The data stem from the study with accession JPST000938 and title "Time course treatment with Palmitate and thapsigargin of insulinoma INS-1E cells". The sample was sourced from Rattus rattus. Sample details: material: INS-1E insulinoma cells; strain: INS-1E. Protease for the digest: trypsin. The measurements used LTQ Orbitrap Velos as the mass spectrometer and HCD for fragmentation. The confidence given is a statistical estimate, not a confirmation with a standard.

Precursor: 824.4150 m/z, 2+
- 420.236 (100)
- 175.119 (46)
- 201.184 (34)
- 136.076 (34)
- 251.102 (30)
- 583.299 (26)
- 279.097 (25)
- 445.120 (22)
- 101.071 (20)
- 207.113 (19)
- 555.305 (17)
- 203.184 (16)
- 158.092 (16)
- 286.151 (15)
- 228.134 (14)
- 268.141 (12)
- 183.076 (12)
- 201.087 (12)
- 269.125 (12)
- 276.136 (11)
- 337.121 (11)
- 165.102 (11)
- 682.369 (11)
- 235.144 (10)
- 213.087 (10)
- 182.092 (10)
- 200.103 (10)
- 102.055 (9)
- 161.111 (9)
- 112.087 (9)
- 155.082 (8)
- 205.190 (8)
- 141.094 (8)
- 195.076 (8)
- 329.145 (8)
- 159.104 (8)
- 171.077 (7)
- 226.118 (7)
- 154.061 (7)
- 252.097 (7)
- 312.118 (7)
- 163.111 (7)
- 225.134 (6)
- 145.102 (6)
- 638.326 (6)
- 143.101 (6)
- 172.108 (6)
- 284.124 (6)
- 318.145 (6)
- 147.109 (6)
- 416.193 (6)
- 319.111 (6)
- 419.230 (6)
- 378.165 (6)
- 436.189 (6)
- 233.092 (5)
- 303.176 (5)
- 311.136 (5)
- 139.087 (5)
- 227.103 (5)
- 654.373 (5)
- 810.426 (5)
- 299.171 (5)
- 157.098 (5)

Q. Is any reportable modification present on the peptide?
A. Yes, the peptide has an iTRAQ 8-plex tag on the N-terminus.

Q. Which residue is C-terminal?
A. Arginine, written R.

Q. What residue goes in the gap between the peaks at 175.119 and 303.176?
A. The residue mass of glutamine (Q) is 128.059, which matches the gap of 128.057.

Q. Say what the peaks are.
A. 175.119 is y1+ +R; 303.176 is y2+ +Q; 638.326 is y5+ +TSF; 420.236 is b1+ +(+304.21)-D; 583.299 is b2+ +Y; 682.369 is b3+ +V; 810.426 is b4+ +Q; 158.092 is y1-NH3+; 286.151 is y2-NH3+; 555.305 is a2+; 654.373 is a3+; 299.171 is VQA internal; 311.136 is QAE-H2O internal; 329.145 is QAE internal; 101.071 is immonium Q; 102.055 is immonium E; 112.087 is immonium R-NH3; 136.076 is immonium Y

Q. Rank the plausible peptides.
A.
1. (+304.21)-DYVQAETSFQR (confidence 0.99)

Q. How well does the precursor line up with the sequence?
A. The calculated m/z comes out at 824.4176, for an error of -3.2 ppm.

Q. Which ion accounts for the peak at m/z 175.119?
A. The ion at m/z 175.119 is y1+, corresponding to the last residue (R), charge 1+.

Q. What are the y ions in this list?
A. y1, y2 and y5.